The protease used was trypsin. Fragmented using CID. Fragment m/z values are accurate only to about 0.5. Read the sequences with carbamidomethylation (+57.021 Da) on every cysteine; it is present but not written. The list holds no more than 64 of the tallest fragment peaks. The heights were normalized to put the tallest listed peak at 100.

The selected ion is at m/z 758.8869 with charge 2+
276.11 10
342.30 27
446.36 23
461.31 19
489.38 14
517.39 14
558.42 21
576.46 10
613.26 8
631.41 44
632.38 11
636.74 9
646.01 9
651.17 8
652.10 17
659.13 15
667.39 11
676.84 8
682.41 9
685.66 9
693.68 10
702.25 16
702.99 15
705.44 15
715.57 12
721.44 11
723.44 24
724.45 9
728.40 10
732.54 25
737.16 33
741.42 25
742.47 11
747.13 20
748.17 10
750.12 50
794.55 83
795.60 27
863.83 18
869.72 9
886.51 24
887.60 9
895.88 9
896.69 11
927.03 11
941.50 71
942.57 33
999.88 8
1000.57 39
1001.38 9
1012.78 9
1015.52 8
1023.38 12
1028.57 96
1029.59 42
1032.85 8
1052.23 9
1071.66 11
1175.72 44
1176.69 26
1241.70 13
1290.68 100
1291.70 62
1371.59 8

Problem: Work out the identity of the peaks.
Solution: 276.11 = y2, 342.30 = b3, 446.36 = y4, 461.31 = a4, 489.38 = b4, 517.39 = y5, 558.42 = b5-H2O, 576.46 = b5, 613.26 = y6-H2O, 631.41 = y6, 632.38 = y6 isotope, 646.01 = y11++, 705.44 = b6-H2O, 723.44 = b6, 724.45 = b6 isotope, 750.12 = precursor-H2O++, 794.55 = y7, 795.60 = y7 isotope, 886.51 = b7, 887.60 = b7 isotope, 941.50 = y8, 942.57 = y8 isotope, 1000.57 = b8, 1001.38 = b8 isotope, 1028.57 = y9, 1029.59 = y9 isotope, 1071.66 = b9, 1175.72 = y10, 1176.69 = y10 isotope, 1241.70 = b11, 1290.68 = y11, 1291.70 = y11 isotope

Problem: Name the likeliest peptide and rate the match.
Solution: ILDFSFYNAGIEK
Conf.: 99%

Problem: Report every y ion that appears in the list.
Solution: y2, y4, y5, y6, y7, y8, y9, y10 and y11.